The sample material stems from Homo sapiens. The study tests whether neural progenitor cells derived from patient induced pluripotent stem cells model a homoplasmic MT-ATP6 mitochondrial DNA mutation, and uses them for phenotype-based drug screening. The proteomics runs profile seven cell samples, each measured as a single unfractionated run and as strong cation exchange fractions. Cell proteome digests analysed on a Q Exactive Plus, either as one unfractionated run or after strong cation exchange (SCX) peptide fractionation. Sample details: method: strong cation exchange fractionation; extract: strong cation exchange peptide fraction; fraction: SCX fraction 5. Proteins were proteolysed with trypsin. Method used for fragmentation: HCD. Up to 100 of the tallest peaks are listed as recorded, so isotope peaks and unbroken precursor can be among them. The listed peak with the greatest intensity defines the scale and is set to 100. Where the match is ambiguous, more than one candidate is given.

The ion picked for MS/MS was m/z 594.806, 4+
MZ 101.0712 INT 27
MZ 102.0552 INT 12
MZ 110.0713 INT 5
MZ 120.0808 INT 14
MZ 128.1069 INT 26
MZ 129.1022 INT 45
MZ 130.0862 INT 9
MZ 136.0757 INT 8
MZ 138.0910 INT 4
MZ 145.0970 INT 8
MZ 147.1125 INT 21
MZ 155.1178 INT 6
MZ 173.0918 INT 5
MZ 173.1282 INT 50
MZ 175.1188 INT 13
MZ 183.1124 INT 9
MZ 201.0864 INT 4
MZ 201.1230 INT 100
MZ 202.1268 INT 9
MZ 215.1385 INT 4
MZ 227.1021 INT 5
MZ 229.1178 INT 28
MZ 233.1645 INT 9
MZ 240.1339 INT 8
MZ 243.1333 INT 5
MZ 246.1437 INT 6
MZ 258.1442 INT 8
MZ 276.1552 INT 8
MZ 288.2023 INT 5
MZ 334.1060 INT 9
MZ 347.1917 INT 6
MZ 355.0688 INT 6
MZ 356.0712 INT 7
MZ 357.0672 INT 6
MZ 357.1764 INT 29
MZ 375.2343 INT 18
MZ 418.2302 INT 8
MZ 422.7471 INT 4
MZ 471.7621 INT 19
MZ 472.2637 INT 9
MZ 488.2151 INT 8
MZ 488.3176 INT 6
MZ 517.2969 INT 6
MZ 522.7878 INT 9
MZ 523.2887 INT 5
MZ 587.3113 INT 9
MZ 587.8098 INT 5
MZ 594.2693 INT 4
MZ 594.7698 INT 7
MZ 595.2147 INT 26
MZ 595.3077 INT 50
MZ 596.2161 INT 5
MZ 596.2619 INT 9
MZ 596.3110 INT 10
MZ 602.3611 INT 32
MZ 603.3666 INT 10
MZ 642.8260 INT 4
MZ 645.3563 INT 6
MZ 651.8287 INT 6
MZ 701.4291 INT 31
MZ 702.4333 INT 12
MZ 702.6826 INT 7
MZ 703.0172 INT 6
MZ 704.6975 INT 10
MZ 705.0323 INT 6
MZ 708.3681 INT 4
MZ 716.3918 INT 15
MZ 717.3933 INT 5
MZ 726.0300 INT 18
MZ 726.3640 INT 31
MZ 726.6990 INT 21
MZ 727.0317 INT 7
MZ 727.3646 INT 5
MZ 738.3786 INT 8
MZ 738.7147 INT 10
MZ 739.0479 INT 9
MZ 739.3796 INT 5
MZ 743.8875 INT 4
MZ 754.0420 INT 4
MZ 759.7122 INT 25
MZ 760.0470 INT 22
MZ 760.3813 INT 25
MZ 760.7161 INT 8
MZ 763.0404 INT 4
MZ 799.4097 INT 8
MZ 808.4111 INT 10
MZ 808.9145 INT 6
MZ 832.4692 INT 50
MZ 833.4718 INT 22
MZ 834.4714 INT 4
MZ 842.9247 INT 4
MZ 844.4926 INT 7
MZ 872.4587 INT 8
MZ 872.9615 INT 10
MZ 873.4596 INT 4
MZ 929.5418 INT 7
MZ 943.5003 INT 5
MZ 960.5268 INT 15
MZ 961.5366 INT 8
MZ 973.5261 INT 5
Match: VTADM(+15.99)VKEALEEAEKAQVAAEK
Assignment confidence: confident, 99%
PTMs: oxidation on M5; Molecular formula: C100H170N26O38S; Backbone bonds with an ion: 18 of 21; Source protein: Laminin subunit beta-1 (LAMB1, P07942); Neutral mass: 2375.195 Da
Fragment ions:
mz,ion
201.1230,b2
173.1282,a2
129.1022,y1-H2O
726.3640,y20+++ isotope
101.0712,immonium Q
759.7122,y21+++
760.3813,y21+++ 2nd isotope
760.0470,y21+++ isotope
726.6990,y20+++ 2nd isotope
147.1125,y1
726.0300,y20+++
716.3918,y7
102.0552,immonium E
808.4111,y15++
872.9615,y16++ isotope
130.0862,y1-NH3
202.1268,b2 isotope
183.1124,b2-H2O
522.7878,y10++
334.1060,int(ADM(+15.99))
587.3113,y11++
418.2302,y4
276.1552,y2
872.4587,y16++
258.1442,y2-H2O
799.4097,y15-H2O++
760.7161,y21+++ 3rd isotope
844.4926,y8
727.0317,y20+++ 3rd isotope
651.8287,y12++
517.2969,y5
347.1917,y3
645.3563,y6
808.9145,y15++ isotope
587.8098,y11++ isotope
523.2887,y10++ isotope
973.5261,y9
717.3933,y7 isotope
743.8875,y14++
422.7471,y8++
873.4596,y16++ 2nd isotope
708.3681,y13++
642.8260,y12-H2O++